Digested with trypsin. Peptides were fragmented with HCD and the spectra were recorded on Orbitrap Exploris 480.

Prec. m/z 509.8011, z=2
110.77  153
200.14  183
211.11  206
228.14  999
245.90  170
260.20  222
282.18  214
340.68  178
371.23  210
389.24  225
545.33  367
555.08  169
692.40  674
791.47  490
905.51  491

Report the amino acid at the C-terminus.
K, lysine.

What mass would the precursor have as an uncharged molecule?
1017.588 Da, where the mass equals 2 times (m/z − 1.00728).

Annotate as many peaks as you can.
260.20 [y2], 389.24 [y3], 545.33 [y5], 692.40 [y6], 791.47 [y7], 905.51 [y8], 228.14 [b2], 371.23 [y3-H2O], 211.11 [b2-NH3], 200.14 [a2]

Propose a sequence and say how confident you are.
INVFGVELK
Est. probability: 99%